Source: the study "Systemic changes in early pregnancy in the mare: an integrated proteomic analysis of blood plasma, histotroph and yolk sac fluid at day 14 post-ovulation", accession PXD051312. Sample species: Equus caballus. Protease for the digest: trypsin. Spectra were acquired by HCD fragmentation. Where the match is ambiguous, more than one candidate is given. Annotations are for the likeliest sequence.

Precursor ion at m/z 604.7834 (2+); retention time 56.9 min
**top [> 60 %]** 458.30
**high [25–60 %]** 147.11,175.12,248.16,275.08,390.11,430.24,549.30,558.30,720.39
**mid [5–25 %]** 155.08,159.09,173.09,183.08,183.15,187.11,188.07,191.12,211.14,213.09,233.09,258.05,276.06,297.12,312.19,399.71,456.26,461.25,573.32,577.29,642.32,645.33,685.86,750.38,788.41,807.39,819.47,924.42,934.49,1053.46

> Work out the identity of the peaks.
147.11 y1+ | 248.16 y2+ | 458.30 y4+ | 573.32 y5+ | 720.39 y6+ | 819.47 y7+ | 934.49 y8+ | 275.08 b2+ | 390.11 b3+ | 258.05 b2-NH3+ | 312.19 int. PIT

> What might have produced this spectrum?
NC(+57.02)DVFDPITK
Assignment confidence: 0.99

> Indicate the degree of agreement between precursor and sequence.
The mass error is -1.7 ppm, as the calculated m/z is 604.7844.

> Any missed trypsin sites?
None were missed.

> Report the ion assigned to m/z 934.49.
The annotation at m/z 934.49 is y8+, which stands for the last 8 residues (DVFDPITK), charge 1+.

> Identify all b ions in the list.
b2 and b3.